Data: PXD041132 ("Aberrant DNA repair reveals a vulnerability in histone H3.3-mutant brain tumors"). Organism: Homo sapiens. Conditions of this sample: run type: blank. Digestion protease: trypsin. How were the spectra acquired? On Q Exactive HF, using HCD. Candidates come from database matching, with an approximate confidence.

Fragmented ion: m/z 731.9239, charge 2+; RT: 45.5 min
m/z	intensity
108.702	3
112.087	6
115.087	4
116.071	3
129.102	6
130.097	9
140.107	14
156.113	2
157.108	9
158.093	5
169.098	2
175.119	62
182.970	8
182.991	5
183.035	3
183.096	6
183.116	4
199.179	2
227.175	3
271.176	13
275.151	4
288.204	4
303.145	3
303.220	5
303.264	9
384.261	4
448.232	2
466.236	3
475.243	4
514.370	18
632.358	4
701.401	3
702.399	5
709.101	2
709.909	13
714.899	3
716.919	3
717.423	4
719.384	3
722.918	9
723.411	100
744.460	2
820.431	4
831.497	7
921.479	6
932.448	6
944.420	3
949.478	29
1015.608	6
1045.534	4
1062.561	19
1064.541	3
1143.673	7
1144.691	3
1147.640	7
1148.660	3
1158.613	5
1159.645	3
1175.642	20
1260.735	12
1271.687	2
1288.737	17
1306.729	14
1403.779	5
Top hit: RYQK[+56.0262]STELLIR
ID confidence: good
Other candidates: none
Mods: propionylation on K4
Chemical formula: C65H111N19O19
Calculated monoisotopic mass: 1461.8304 Da
Error: +2.0 ppm
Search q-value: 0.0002
Precursor neutral mass: 1461.833 Da
Residues the ladder does not order: none
Marked peaks: {"y1+": 175.119, "y2+": 288.204, "y4+": 514.370, "y6+": 744.460, "y7+": 831.497, "y8+": 1015.608, "y9+": 1143.673, "y10+": 1306.729, "b3+": 448.232, "b4+": 632.358, "b5+": 719.384, "b6+": 820.431, "b7+": 949.478, "b7++": 475.243, "b8+": 1062.561, "b9+": 1175.642, "b10+": 1288.737, "y1-H2O+": 157.108, "y1-NH3+": 158.093, "y2-NH3+": 271.176, "y3-NH3+": 384.261, "b2-NH3+": 303.145, "b7-NH3+": 932.448, "b7-H2O++": 466.236, "b8-NH3+": 1045.534, "b9-NH3+": 1158.613, "b10-NH3+": 1271.687, "a7+": 921.479, "a10+": 1260.735, "precursor-H2O++": 722.918, "precursor-NH3++": 723.411, "LL-CO internal": 199.179, "LL internal": 227.175, "Imm-R-NH3": 112.087}